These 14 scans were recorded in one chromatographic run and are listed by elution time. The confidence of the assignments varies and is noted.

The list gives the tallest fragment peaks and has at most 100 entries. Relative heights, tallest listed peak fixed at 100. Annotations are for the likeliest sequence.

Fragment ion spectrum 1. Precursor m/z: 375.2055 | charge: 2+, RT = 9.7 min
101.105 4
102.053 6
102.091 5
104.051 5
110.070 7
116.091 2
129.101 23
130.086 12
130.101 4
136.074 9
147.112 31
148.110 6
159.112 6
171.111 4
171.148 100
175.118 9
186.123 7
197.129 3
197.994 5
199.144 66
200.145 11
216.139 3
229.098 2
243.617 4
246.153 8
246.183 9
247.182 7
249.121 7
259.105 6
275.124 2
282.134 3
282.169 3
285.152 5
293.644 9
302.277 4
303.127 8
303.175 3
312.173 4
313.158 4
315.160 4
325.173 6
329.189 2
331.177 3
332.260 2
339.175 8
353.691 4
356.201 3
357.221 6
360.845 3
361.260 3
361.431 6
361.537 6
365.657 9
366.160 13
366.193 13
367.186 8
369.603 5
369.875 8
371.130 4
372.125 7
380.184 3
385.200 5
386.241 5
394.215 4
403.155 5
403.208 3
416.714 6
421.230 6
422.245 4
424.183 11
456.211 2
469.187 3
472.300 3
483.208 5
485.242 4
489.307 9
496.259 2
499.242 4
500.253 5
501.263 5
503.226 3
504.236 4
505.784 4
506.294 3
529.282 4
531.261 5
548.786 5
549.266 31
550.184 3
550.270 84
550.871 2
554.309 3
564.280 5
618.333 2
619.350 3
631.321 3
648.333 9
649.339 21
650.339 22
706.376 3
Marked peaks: y1+ = 147.112, y2+ = 246.183, y5+ = 550.270, y6+ = 649.339, y6++ = 325.173, b2+ = 199.144, y1-NH3+ = 130.086, a2+ = 171.148, p-NH3++ = 366.193, b2+ isotope = 200.145, y6+ isotope = 650.339
Putative peptide: VVSC[Carbamidomethyl]GVK as its M+1 isotope
Confidence: medium
Not ruled out: none

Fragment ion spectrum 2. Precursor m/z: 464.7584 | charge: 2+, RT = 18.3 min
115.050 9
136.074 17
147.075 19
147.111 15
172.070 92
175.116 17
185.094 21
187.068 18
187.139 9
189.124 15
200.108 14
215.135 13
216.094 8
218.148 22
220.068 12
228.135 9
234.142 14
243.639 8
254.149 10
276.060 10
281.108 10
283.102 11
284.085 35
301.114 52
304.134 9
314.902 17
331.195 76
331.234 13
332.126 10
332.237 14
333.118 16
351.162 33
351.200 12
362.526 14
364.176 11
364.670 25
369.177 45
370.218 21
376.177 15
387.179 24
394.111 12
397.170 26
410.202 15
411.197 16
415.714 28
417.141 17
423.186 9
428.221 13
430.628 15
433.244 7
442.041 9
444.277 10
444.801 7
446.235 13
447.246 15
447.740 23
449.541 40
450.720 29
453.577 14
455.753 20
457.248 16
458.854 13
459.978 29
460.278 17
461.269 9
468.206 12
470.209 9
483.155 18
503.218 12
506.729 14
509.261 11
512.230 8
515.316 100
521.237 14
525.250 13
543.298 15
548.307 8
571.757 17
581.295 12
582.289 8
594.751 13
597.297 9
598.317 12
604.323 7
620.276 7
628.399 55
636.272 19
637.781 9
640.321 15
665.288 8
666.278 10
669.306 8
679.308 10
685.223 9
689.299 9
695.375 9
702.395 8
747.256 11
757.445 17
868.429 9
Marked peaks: no assignments
Putative peptide: no reliable match

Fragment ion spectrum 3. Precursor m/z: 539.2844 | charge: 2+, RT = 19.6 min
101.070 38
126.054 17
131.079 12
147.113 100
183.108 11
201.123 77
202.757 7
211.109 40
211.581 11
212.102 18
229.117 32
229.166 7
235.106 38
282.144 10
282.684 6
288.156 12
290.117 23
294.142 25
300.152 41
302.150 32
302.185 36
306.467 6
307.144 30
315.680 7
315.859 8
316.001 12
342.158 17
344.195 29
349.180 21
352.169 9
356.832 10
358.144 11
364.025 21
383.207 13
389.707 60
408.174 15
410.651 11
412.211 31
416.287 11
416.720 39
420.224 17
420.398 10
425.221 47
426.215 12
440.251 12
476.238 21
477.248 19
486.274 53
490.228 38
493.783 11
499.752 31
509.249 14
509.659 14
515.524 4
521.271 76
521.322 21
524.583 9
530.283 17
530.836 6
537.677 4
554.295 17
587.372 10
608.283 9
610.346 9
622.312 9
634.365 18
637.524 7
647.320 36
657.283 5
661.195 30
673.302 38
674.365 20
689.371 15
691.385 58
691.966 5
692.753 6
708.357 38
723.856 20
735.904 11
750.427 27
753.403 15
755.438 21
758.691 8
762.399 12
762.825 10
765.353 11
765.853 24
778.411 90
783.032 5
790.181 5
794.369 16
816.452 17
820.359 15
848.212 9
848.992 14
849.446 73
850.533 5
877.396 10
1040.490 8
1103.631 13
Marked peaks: y1+ = 147.113, y2+ = 307.144, y3+ = 420.224, y4+ = 521.271, y5+ = 634.365, y6+ = 691.385, y7+ = 778.411, y7++ = 389.707, y8+ = 849.446, y8++ = 425.221, b2+ = 229.117, b3+ = 300.152, y2-NH3+ = 290.117, y6-NH3+ = 674.365, y8-NH3++ = 416.720, b2-H2O+ = 211.109, b3-H2O+ = 282.144, b8-H2O+ = 753.403, a2+ = 201.123, p-H2O++ = 530.283
Putative peptide: EVASGLTLC[Carbamidomethyl]K
Confidence: high
Not ruled out: none

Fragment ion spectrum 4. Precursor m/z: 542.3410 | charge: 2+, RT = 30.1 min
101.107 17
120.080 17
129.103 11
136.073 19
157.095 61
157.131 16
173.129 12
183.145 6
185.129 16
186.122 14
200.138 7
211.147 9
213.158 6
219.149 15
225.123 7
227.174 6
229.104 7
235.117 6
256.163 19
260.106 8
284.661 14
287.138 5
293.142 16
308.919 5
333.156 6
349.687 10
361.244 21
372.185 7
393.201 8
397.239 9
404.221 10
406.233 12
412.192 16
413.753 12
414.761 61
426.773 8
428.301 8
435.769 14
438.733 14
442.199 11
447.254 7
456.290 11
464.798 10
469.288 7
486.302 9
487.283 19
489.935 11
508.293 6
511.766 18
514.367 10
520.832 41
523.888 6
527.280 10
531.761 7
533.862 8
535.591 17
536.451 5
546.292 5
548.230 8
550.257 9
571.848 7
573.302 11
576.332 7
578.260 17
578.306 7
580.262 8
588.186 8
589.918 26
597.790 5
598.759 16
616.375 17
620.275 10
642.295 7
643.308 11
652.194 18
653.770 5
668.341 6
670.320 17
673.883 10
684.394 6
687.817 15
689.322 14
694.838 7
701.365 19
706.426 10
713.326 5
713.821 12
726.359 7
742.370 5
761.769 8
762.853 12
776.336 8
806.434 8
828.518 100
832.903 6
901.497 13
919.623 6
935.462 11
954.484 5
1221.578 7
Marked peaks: y3+ = 361.244, y7+ = 828.518, y7++ = 414.761, b1+ = 157.095, b2+ = 256.163, b8++ = 469.288, a1+ = 129.103, imm(K) = 101.107
Putative peptide: [Carbamyl]-LVPLKETIK
Confidence: medium
Not ruled out: none

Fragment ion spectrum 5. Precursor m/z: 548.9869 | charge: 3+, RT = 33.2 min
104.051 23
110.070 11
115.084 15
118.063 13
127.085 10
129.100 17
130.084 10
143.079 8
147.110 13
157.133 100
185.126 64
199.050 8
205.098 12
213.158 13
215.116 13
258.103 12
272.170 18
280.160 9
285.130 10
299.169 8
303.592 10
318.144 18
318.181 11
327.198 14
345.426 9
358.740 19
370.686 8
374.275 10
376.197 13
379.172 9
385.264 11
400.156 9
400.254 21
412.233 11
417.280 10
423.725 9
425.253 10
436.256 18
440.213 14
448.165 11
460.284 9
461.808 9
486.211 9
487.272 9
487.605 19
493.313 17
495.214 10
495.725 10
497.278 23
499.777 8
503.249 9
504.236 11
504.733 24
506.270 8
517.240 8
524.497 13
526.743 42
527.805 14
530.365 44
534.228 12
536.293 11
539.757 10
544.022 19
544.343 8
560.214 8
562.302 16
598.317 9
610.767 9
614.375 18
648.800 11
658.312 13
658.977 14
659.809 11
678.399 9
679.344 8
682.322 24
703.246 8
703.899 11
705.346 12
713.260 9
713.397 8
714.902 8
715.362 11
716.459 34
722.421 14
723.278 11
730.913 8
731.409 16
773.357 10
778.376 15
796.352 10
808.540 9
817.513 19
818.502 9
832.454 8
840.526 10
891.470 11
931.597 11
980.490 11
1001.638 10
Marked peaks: y1+ = 147.110, y3+ = 417.280, y4+ = 530.365, y6+ = 716.459, y6++ = 358.740, y7+ = 817.513, y9+ = 1001.638, y14++ = 730.913, b2+ = 185.126, b8+ = 715.362, y1-H2O+ = 129.100, y1-NH3+ = 130.084, y3-NH3+ = 400.254, y12-NH3++ = 614.375, y13-H2O++ = 678.399, a2+ = 157.133
Putative peptide: AISESGVALTSVLVK[Carbamyl]K
Confidence: fairly high
Not ruled out: none

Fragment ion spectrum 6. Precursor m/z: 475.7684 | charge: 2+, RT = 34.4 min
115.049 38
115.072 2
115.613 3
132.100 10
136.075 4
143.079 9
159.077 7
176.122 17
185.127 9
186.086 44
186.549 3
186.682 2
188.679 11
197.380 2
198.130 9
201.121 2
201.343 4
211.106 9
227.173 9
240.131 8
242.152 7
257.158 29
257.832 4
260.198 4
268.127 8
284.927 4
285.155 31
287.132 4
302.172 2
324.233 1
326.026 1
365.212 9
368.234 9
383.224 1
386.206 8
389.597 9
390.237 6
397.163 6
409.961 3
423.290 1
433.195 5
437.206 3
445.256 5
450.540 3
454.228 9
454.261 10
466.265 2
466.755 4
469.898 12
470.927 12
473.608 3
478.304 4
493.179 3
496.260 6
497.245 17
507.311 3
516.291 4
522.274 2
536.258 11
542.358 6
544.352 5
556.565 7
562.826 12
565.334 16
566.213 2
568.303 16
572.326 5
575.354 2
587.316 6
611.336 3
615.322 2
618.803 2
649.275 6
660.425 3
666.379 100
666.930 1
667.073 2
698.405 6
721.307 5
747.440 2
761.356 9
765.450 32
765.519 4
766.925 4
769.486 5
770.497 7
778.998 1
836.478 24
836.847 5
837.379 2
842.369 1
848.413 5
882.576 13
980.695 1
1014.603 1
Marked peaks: y3+ = 365.212, y4+ = 478.304, y5+ = 565.334, y6+ = 666.379, y7+ = 765.450, y7++ = 383.224, y8+ = 836.478, b1+ = 115.049, b2+ = 186.086, b3+ = 285.155, b4+ = 386.206, y2-NH3+ = 201.121, y7-H2O+ = 747.440, b6-H2O+ = 568.303, a3+ = 257.158, p-H2O++ = 466.755, int TSL = 302.172
Putative peptide: [Carbamyl]-AAVTSLFAK
Confidence: fairly high
Not ruled out: none

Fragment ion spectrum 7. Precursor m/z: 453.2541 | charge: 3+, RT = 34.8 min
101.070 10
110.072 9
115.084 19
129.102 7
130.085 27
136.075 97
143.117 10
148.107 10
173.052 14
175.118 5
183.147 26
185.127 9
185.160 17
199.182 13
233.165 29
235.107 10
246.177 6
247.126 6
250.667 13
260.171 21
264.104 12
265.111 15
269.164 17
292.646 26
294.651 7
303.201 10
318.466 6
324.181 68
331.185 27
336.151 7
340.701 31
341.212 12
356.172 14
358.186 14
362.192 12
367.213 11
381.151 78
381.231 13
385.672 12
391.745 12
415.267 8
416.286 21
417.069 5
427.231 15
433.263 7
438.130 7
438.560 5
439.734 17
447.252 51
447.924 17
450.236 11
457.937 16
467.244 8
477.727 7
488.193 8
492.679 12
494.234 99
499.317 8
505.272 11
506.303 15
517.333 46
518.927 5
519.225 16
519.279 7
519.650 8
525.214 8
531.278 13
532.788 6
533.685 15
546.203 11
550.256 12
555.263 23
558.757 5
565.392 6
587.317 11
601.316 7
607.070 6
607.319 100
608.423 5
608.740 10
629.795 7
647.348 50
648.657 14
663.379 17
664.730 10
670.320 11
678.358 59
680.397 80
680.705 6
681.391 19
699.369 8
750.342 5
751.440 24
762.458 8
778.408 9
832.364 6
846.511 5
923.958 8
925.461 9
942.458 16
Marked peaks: y2+ = 246.177, y3+ = 303.201, y4+ = 416.286, y5+ = 517.333, y6+ = 680.397, y6++ = 340.701, y7+ = 751.440, b1+ = 173.052, b3+ = 381.151, b4+ = 494.234, b5+ = 607.319, b6+ = 678.358, b8+ = 942.458, y1-H2O+ = 129.102, y1-NH3+ = 130.085, y5-H2O+ = 499.317, y6-NH3+ = 663.379, y7-H2O++ = 367.213, y8-H2O+ = 846.511, b9-H2O++ = 519.279, p-H2O+++ = 447.252, int AL = 185.127, int AY = 235.107, imm(H) = 110.072, imm(Y) = 136.075
Putative peptide: [Carbamyl]-EHALLAYTLGVK
Confidence: fairly high
Not ruled out: none

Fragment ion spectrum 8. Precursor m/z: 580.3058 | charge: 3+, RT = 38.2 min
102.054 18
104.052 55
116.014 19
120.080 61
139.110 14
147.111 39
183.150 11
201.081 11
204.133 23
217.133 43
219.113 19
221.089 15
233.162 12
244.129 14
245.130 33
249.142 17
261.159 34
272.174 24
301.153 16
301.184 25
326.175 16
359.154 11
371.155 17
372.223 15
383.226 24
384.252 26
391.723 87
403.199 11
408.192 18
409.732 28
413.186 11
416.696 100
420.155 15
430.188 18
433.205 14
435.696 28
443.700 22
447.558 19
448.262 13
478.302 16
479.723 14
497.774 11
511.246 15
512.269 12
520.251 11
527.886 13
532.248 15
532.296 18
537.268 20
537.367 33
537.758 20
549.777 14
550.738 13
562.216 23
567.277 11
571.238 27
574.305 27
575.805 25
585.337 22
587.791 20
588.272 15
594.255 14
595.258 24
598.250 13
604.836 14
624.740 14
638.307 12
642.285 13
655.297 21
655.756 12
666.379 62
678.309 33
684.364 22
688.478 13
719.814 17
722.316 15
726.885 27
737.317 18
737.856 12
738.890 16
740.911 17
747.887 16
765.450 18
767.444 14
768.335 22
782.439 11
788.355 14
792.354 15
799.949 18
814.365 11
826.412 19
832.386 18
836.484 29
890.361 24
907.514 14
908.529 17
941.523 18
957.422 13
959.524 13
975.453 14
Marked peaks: y1+ = 147.111, y4+ = 478.302, y6+ = 666.379, y7+ = 765.450, y7++ = 383.226, y8+ = 836.484, y9+ = 907.514, y14++ = 747.887, b2+ = 245.130, b4+ = 403.199, b5+ = 532.248, b7+ = 832.386, b7++ = 416.696, b10++ = 537.268, b11++ = 587.791, y14-H2O++ = 738.890, b7-H2O+ = 814.365, b8-NH3++ = 443.700, b9-NH3+ = 957.422, a2+ = 217.133, p-H2O+++ = 574.305, int EEK[Carbamyl] = 430.188, imm(E) = 102.054, imm(M) = 104.052, imm(F) = 120.080
Putative peptide: MLSAEEK[Carbamyl]AAVTSLFAK
Confidence: fairly high
Not ruled out: none

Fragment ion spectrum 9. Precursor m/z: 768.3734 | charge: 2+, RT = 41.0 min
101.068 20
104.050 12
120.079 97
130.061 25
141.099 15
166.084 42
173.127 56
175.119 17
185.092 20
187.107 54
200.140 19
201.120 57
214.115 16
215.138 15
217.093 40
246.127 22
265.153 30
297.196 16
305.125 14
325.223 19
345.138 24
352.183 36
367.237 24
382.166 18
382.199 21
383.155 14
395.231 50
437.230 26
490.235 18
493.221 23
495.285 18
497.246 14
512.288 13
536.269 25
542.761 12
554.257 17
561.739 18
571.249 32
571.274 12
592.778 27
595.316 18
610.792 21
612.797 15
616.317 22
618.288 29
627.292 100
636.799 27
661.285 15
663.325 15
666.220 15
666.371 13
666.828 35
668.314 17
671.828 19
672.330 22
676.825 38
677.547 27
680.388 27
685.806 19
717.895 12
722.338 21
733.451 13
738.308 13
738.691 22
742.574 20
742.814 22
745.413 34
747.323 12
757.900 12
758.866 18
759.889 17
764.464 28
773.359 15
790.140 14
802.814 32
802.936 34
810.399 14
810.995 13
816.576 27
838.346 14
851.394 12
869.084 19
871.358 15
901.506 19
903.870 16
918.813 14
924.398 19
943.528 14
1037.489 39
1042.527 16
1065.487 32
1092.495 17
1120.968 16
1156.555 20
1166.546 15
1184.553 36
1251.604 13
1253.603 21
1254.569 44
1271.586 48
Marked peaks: y1+ = 166.084, y2+ = 265.153, y3+ = 352.183, y12++ = 668.314, b2+ = 201.120, b9+ = 924.398, b10+ = 1037.489, b11+ = 1184.553, b11++ = 592.778, b12+ = 1271.586, b11-H2O+ = 1166.546, b12-H2O++ = 627.292, b13-H2O++ = 676.825, a2+ = 173.127, a11+ = 1156.555, imm(F) = 120.079
Putative peptide: TVIGDHGDELFSVF
Confidence: low
Not ruled out: none

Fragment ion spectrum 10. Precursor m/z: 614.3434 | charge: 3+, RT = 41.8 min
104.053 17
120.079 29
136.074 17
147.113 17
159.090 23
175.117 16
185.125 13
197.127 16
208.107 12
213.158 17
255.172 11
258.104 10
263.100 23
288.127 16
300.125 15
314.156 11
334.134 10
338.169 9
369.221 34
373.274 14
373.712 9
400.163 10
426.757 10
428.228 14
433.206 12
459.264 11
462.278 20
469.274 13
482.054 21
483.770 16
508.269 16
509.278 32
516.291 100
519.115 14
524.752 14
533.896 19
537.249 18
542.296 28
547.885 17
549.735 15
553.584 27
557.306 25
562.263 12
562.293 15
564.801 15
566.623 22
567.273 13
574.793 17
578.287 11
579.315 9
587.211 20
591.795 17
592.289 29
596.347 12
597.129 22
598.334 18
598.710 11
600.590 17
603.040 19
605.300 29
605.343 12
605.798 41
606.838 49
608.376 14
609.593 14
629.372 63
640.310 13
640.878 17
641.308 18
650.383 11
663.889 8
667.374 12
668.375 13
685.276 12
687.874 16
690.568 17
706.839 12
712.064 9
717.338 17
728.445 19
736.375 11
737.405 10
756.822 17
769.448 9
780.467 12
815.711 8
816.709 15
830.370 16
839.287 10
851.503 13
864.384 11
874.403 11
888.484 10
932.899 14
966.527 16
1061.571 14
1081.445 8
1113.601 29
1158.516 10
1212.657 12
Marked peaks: no assignments
Putative peptide: no reliable match

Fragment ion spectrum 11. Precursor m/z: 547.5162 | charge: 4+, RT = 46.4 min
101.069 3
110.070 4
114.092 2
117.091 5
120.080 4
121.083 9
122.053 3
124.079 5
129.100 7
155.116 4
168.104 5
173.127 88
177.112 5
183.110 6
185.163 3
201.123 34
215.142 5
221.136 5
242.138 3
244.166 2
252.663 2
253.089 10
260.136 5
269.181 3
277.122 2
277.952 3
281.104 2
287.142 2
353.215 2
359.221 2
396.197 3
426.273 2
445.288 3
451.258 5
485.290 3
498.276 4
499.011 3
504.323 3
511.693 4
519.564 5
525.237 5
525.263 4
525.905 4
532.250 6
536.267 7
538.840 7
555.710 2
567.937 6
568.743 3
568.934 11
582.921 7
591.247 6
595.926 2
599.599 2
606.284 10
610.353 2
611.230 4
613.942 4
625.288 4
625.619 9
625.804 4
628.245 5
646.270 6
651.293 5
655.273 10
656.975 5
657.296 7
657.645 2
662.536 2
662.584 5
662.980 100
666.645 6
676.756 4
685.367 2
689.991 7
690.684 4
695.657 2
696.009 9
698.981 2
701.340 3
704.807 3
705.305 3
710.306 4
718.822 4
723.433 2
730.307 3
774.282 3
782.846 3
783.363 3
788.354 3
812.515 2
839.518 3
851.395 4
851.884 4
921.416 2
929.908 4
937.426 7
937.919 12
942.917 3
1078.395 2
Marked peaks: no assignments
Putative peptide: no peptide assigned

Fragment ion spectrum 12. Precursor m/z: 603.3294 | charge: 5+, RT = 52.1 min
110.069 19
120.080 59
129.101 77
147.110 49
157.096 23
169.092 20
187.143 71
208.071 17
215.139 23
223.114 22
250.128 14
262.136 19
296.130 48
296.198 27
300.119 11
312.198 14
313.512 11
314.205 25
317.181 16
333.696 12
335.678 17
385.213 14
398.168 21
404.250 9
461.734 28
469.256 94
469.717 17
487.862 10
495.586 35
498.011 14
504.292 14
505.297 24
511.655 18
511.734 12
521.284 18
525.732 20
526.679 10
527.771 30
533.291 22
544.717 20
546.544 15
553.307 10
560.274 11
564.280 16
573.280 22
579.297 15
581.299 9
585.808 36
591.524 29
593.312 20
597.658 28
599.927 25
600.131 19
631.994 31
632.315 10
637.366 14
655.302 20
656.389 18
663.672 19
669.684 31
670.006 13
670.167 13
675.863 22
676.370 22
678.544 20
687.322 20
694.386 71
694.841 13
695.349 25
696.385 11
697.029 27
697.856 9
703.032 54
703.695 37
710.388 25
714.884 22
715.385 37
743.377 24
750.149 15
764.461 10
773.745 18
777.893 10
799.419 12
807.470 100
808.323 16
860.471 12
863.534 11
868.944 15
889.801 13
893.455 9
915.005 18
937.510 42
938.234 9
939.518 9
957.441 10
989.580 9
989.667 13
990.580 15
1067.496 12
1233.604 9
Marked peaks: y1+ = 147.110, y2+ = 262.136, y5+ = 533.291, y6++ = 335.678, y7++ = 385.213, y9+ = 937.510, y9++ = 469.256, y11++ = 593.312, y14+++ = 495.586, y15++ = 799.419, y20+++ = 703.032, y22+++ = 773.745, b1+ = 157.096, b5+ = 581.299, b6+ = 694.386, b7+ = 807.470, b9++ = 504.292, y4-NH3++ = 223.114, b6-H2O+ = 676.370, b9-H2O+ = 989.580, a1+ = 129.101, a5+ = 553.307, p-NH3^5 = 599.927, int SLL-H2O = 296.198, int PSD = 300.119, int SLL = 314.205, imm(H) = 110.069, imm(F) = 120.080, p-NH3^5 isotope = 600.131
Putative peptide: [Carbamyl]-LLSHSLLVTLASHLPSDFTPAVHASLDK
Confidence: fairly high
Not ruled out: none

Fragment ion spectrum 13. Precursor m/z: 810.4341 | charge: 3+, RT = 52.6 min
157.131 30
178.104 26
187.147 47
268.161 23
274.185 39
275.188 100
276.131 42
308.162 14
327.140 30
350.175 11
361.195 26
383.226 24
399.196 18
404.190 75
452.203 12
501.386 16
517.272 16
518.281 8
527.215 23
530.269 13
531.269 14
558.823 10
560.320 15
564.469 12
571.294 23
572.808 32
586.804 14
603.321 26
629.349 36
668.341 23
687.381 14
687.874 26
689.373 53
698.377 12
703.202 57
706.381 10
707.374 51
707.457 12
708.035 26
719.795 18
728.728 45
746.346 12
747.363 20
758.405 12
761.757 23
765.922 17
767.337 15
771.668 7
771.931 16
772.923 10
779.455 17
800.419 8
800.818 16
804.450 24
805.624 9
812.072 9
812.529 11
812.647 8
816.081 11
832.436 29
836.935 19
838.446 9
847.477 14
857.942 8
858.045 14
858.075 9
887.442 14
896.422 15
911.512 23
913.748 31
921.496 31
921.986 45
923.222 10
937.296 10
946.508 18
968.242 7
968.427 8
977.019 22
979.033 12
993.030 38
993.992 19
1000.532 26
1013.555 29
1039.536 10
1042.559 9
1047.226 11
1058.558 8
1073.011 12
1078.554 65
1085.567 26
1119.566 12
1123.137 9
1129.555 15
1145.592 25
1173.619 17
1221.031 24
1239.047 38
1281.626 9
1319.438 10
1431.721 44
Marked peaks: no assignments
Putative peptide: no reliable match

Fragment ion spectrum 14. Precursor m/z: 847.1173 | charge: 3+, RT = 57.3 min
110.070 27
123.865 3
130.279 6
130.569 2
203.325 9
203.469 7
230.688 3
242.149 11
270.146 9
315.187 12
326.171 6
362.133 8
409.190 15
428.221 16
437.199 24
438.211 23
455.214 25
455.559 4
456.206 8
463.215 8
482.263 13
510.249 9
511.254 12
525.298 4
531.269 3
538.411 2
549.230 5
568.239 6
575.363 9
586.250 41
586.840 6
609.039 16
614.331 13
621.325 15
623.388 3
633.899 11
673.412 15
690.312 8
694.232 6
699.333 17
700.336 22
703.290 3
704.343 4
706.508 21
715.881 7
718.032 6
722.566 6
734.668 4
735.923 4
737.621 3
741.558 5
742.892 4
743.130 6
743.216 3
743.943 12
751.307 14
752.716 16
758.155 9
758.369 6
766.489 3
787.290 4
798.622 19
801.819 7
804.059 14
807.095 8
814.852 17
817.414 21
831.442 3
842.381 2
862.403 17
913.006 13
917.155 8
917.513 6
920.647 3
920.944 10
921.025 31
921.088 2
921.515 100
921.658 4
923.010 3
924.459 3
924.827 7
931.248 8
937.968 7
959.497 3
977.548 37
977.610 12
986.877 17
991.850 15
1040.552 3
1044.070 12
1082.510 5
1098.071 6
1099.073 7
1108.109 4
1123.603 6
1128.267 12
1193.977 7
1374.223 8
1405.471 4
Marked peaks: no assignments
Putative peptide: unassigned

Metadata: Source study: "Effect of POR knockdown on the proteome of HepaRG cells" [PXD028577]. The origin of the sample is Homo sapiens. Sample details: strain: HepaRG; material: differentiated HepaRG cells. The enzyme used for digestion was trypsin. Measurements were performed with 6550 iFunnel Q-TOF LC/MS as the instrument.